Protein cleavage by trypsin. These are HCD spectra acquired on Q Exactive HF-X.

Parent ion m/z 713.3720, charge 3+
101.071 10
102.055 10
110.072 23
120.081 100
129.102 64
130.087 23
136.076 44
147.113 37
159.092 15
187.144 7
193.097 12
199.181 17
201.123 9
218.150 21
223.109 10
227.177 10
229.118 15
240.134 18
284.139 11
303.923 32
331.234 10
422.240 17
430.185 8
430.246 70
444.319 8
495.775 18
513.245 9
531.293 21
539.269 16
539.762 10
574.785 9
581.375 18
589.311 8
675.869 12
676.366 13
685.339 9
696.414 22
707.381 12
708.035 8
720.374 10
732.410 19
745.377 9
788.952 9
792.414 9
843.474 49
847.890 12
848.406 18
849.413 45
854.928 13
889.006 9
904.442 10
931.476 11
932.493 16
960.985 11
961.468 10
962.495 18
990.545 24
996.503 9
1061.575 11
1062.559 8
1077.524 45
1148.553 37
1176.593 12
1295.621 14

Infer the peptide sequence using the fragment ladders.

The precursor, m/z 713.3720 with charge state 3+, has neutral mass 2137.094 Da.

We read the y series from the C-terminus, starting from water plus a proton (19.018):
y1 147.113: +128.095 = K
y2 218.150: +71.037 = A
y3 331.234: +113.084 = L/I
y4 444.319: +113.085 = L/I
y5 581.375: +137.056 = H
y6 696.414: +115.039 = D
y7 843.474: +147.060 = F
y8 990.545: +147.071 = F
y9 1061.575: +71.030 = A
y10 1176.593: +115.018 = D
Beyond the last y ion, up to the whole peptide (MH+): 961.51 = residues not identified by this step

The b-ion series, read from the N-terminus, with a start of 1.007 (one proton):
b(n) 720.374: +719.367 = residues not identified by this step
b(n) 849.413: +129.039 = E
b(n) 962.495: +113.082 = L/I
b(n) 1077.524: +115.029 = D
b(n) 1148.553: +71.029 = A
b(n) 1295.621: +147.068 = F

What the steps support is {719.367}ELDAFFDHLLAK; they leave the rest open. Leu and Ile weigh the same, so both are written L.

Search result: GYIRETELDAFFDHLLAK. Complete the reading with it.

The gap of 719.367 is GYIRET, calculated 719.360.
Whole peptide: calculated 2137.084 Da, measured 2137.094.

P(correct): 0.99
Peaks accounted for: 147.113 [y1] | 218.150 [y2] | 331.234 [y3] | 444.319 [y4] | 581.375 [y5] | 696.414 [y6] | 843.474 [y7] | 422.240 [y7²⁺] | 990.545 [y8] | 495.775 [y8²⁺] | 1061.575 [y9] | 531.293 [y9²⁺] | 1176.593 [y10] | 720.374 [b6] | 849.413 [b7] | 962.495 [b8] | 1077.524 [b9] | 539.269 [b9²⁺] | 1148.553 [b10] | 574.785 [b10²⁺] | 1295.621 [b11] | 847.890 [b14²⁺] | 904.442 [b15²⁺] | 960.985 [b16²⁺] | 996.503 [b17²⁺] | 129.102 [y1-H2O] | 130.087 [y1-NH3] | 201.123 [y2-NH3] | 193.097 [a2] | 199.181 [internal LL-CO] | 227.177 [internal LL] | 229.118 [internal LD] | 513.245 [internal FDHL] | 102.055 [imm(E)] | 110.072 [imm(H)] | 120.081 [imm(F)] | 136.076 [imm(Y)]